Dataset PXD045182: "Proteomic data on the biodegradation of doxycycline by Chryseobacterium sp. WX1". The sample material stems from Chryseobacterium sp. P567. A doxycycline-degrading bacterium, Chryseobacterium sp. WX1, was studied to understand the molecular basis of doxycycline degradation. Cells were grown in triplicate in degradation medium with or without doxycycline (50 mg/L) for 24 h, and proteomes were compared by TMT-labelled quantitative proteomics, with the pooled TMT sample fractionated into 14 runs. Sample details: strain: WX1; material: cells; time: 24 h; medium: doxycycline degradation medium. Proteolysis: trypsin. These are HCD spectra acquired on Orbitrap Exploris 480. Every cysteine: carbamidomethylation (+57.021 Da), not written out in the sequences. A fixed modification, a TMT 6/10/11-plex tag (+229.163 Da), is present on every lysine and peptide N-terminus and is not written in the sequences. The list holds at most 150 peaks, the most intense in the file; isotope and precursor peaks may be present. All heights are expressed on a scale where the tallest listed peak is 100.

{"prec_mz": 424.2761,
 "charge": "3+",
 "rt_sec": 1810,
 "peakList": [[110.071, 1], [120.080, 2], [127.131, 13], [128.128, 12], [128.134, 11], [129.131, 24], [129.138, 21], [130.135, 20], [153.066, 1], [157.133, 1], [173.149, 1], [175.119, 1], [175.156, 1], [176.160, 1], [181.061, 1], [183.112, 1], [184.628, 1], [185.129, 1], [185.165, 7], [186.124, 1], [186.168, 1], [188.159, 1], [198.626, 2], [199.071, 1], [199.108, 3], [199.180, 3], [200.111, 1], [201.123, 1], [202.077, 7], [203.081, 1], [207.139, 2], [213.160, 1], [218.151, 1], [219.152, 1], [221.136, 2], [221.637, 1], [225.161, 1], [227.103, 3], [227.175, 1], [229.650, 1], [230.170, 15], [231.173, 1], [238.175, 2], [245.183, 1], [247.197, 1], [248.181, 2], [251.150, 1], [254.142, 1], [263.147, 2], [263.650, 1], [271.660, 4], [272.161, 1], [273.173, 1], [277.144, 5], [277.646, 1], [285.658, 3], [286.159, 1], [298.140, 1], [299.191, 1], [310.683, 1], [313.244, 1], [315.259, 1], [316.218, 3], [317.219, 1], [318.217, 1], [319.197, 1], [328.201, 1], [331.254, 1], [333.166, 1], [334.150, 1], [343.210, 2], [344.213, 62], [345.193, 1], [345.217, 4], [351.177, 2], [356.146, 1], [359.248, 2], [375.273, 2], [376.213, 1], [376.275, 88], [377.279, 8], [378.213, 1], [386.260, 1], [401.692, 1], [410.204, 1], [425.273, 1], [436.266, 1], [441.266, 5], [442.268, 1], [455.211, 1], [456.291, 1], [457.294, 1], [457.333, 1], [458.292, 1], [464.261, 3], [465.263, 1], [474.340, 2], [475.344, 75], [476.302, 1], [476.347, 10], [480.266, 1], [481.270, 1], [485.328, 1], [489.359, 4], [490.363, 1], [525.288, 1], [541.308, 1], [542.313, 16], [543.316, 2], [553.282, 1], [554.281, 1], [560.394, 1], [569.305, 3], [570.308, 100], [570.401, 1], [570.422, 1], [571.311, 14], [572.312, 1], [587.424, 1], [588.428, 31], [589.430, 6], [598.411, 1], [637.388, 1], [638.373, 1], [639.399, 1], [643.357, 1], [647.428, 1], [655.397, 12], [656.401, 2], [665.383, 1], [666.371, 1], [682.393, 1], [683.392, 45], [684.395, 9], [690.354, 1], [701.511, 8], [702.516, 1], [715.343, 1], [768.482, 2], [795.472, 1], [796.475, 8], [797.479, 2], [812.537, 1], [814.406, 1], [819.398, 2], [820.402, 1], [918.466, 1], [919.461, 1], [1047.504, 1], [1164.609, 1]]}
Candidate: NPEILVK
Chance of being right: 0.99
Mods: only the fixed ones; Elemental formula: C53[13C]8H105N11[15N]2O15; Share of listed intensity explained: 87%; Bonds covered: 6 of 6
Interpreted peaks:
y1	376.275
y2	475.344
y2++	238.175
y3	588.428
y4	701.511
b1	344.213
b2	441.266
b3	570.308
b4	683.392
b5	796.475
y1-NH3	359.248
y2-H2O	457.333
y5-H2O	812.537
b3-NH3	553.282
b4-H2O	665.383
b4-NH3	666.371
a1	316.218
a3	542.313
a4	655.397
a5	768.482
LV-CO internal	185.165
PE-CO internal	199.108
IL-CO internal	199.180
LV internal	213.160
PE internal	227.103
IL internal	227.175
whole tag	230.170
reporter	127.131
reporter	128.128
reporter	128.134
reporter	129.131
reporter	129.138
reporter	130.135
LV-CO internal isotope	186.168
PE-CO internal isotope	200.111
whole tag isotope	231.173
a1 isotope	317.219
b1 isotope	345.217
y1 isotope	377.279
b2 isotope	442.268
y2 isotope	476.347
a3 isotope	543.316
b3-NH3 isotope	554.281
b3 isotope	571.311
b3 2nd isotope	572.312
y3 isotope	589.430
a4 isotope	656.401
b4 isotope	684.395
y4 isotope	702.516
b5 isotope	797.479